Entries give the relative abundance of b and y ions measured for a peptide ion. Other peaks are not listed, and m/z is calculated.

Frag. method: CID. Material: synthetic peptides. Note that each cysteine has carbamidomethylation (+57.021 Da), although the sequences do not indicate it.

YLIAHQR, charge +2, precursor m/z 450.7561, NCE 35
624.358; I=100 "y5"
511.274; I=72 "y4"
277.155; I=53 "b2"
312.682; I=52 "y5(2+)"
440.236; I=31 "y3"
369.224; I=20 "y6(2+)"
303.178; I=16 "y2"
390.239; I=12 "b3"
598.335; I=8 "b5"
737.442; I=3 "y6"
726.393; I=3 "b6"
256.140; I=3 "y4(2+)"
175.119; I=2 "y1"
461.276; I=2 "b4"
299.671; I=1 "b5(2+)"
363.700; I=1 "b6(2+)"

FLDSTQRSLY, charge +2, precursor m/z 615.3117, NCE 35
524.775; I=100 "b9(2+)"
969.464; I=43 "y8"
1048.542; I=33 "b9"
935.458; I=18 "b8"
468.233; I=13 "b8(2+)"
261.160; I=12 "b2"
854.437; I=12 "y7"
666.357; I=12 "y5"
848.426; I=12 "b7"
376.187; I=12 "b3"
538.298; I=9 "y4"
767.405; I=7 "y6"
182.081; I=5 "y1"
295.165; I=5 "y2"
692.325; I=4 "b6"
463.219; I=4 "b4"
424.717; I=3 "b7(2+)"
564.266; I=3 "b5"
382.197; I=2 "y3"
541.777; I=2 "y9(2+)"
1082.548; I=1 "y9"
485.235; I=1 "y8(2+)"
427.722; I=1 "y7(2+)"
384.206; I=1 "y6(2+)"
333.682; I=1 "y5(2+)"

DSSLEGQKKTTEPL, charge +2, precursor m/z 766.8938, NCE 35
1304.633; I=100 "b12"
652.820; I=37 "b12(2+)"
1001.563; I=36 "y9"
229.155; I=28 "y2"
688.388; I=18 "y6"
665.864; I=16 "y12(2+)"
816.483; I=15 "y7"
973.495; I=15 "b9"
1130.605; I=12 "y10"
588.299; I=12 "b11(2+)"
622.348; I=11 "y11(2+)"
1175.590; I=10 "b11"
565.806; I=8 "y10(2+)"
532.225; I=7 "b5"
701.346; I=7 "b13(2+)"
1074.543; I=7 "b10"
717.305; I=5 "b7"
501.285; I=4 "y9(2+)"
589.246; I=4 "b6"
944.541; I=3 "y8"
358.197; I=3 "y3"
403.182; I=2 "b4"
845.400; I=2 "b8"
290.098; I=2 "b3"
1243.689; I=2 "y11"
560.293; I=2 "y5"
537.775; I=2 "b10(2+)"
487.251; I=1 "b9(2+)"
459.245; I=1 "y4"
423.204; I=1 "b8(2+)"
1330.721; I=1 "y12"
472.774; I=1 "y8(2+)"
1401.686; I=1 "b13"
1417.753; I=1 "y13"

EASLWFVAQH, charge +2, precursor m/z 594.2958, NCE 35
787.389; I=100 "y6"
601.309; I=96 "y5"
355.172; I=78 "y3"
454.241; I=49 "y4"
833.419; I=23 "b7"
987.505; I=17 "y8"
587.282; I=10 "b5"
900.473; I=9 "y7"
401.203; I=9 "b4"
734.351; I=9 "b6"
284.135; I=6 "y2"
494.256; I=6 "y8(2+)"
904.456; I=5 "b8"
394.198; I=4 "y6(2+)"
288.119; I=4 "b3"
1032.515; I=4 "b9"
201.087; I=4 "b2"
450.740; I=3 "y7(2+)"
529.775; I=2 "y9(2+)"
1058.542; I=1 "y9"
301.158; I=1 "y5(2+)"

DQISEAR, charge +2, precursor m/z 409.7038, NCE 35
357.177; I=100 "b3"
575.315; I=84 "y5"
462.231; I=66 "y4"
244.093; I=59 "b2"
175.119; I=56 "y1"
375.199; I=27 "y3"
246.156; I=13 "y2"
444.209; I=11 "b4"
288.161; I=9 "y5(2+)"
352.190; I=8 "y6(2+)"
644.289; I=4 "b6"
703.373; I=1 "y6"

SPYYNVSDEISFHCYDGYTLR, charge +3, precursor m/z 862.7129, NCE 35
931.888; I=100 "b15(2+)"
931.904; I=100 "y15(2+)"
1038.460; I=100 "y17(2+)"
981.439; I=36 "y16(2+)"
830.875; I=22 "y13(2+)"
609.336; I=19 "y5"
888.388; I=18 "y14(2+)"
724.330; I=16 "b6"
724.362; I=16 "y6"
709.812; I=12 "y11(2+)"
887.426; I=11 "y7"
1047.456; I=11 "y8"
766.354; I=11 "y12(2+)"
348.155; I=8 "b3"
989.402; I=7 "b16(2+)"
511.219; I=6 "b4"
625.262; I=6 "b5"
592.761; I=6 "y9(2+)"
1184.515; I=6 "y9"
666.296; I=5 "y10(2+)"
926.389; I=5 "b8"
1168.516; I=3 "b10"
1055.432; I=3 "b9"
1418.616; I=3 "y11"
770.341; I=2 "b13(2+)"
1255.548; I=2 "b11"
811.362; I=2 "b7"
1206.510; I=2 "b20(2+)"
1331.584; I=1 "y10"
1099.444; I=1 "b18(2+)"
1149.968; I=1 "b19(2+)"
552.314; I=1 "y4"
1531.700; I=1 "y12"
389.251; I=1 "y3"
1402.616; I=1 "b12"
1017.912; I=1 "b17(2+)"
288.203; I=1 "y2"
524.232; I=1 "y8(2+)"
1250.050; I=1 "y20(2+)"
1862.801; I=1 "y15"
1539.675; I=1 "b13"
362.685; I=1 "y6(2+)"
1775.769; I=1 "y14"

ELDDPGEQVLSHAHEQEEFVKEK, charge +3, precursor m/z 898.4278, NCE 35
1111.048; I=100 "y19(2+)"
1226.075; I=24 "y21(2+)"
779.430; I=21 "y6"
969.489; I=16 "y16(2+)"
855.926; I=15 "y14(2+)"
799.384; I=14 "y13(2+)"
1168.561; I=14 "y20(2+)"
1062.521; I=9 "y18(2+)"
884.363; I=6 "b8"
756.305; I=6 "b7"
1034.011; I=6 "y17(2+)"
829.376; I=5 "b15(2+)"
755.868; I=5 "y12(2+)"
1145.517; I=4 "b20(2+)"
651.820; I=4 "y10(2+)"
1165.573; I=4 "y9"
1036.531; I=4 "y8"
687.338; I=3 "y11(2+)"
473.188; I=3 "b4"
905.460; I=3 "y15(2+)"
983.432; I=3 "b9"
650.387; I=3 "y5"
1209.564; I=3 "b21(2+)"
1022.448; I=3 "b18(2+)"
1274.085; I=2 "b22(2+)"
404.250; I=2 "y3"
764.855; I=2 "b14(2+)"
627.262; I=2 "b6"
957.927; I=2 "b17(2+)"
1302.632; I=2 "y10"
1183.548; I=2 "b11"
1096.516; I=1 "b10"
1282.617; I=1 "y22(2+)"
1373.670; I=1 "y11"
583.290; I=1 "y9(2+)"
908.472; I=1 "y7"
570.241; I=1 "b5"
696.326; I=1 "b13(2+)"
1391.644; I=1 "b13"
503.319; I=1 "y4"
1510.729; I=1 "y12"
276.155; I=1 "y2"
1320.607; I=1 "b12"
390.219; I=1 "y6(2+)"
358.161; I=1 "b3"
1528.703; I=1 "b14"
1710.845; I=1 "y14"

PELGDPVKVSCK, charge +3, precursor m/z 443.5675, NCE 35
409.234; I=100 "y7(2+)"
512.235; I=57 "b5"
551.800; I=48 "y10(2+)"
616.321; I=18 "y11(2+)"
621.339; I=13 "y5"
227.103; I=12 "b2"
493.244; I=10 "y4"
495.258; I=8 "y9(2+)"
311.173; I=6 "y5(2+)"
708.356; I=4 "b7"
340.187; I=4 "b3"
394.175; I=4 "y3"
609.288; I=3 "b6"
591.795; I=2 "b11(2+)"
466.747; I=2 "y8(2+)"
397.208; I=2 "b4"
817.460; I=1 "y7"
720.407; I=1 "y6"
147.113; I=1 "y1"
307.143; I=1 "y2"
468.263; I=1 "b9(2+)"
836.451; I=1 "b8"
989.508; I=1 "y9"
247.126; I=1 "y4(2+)"
154.075; I=1 "y2(2+)"
1022.552; I=1 "b10"
935.520; I=1 "b9"

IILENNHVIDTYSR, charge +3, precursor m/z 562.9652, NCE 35
730.860; I=100 "y12(2+)"
227.175; I=9 "b2"
674.318; I=8 "y11(2+)"
787.402; I=4 "y13(2+)"
609.797; I=3 "y10(2+)"
641.289; I=2 "y5"
467.261; I=2 "b8(2+)"
754.373; I=2 "y6"
526.262; I=1 "y4"
340.259; I=1 "b3"
523.803; I=1 "b9(2+)"
469.302; I=1 "b4"
713.372; I=1 "b12(2+)"
552.775; I=1 "y9(2+)"
631.841; I=1 "b11(2+)"
425.214; I=1 "y3"
581.317; I=1 "b10(2+)"
417.727; I=1 "b7(2+)"
495.754; I=1 "y8(2+)"
853.441; I=1 "y7"
933.515; I=1 "b8"
834.447; I=1 "b7"
262.151; I=1 "y2"
175.119; I=1 "y1"
697.388; I=1 "b6"
583.345; I=1 "b5"
321.148; I=1 "y5(2+)"
213.111; I=1 "y3(2+)"
1218.586; I=1 "y10"
1046.599; I=1 "b9"
990.500; I=1 "y8"
1104.543; I=1 "y9"
1262.674; I=1 "b11"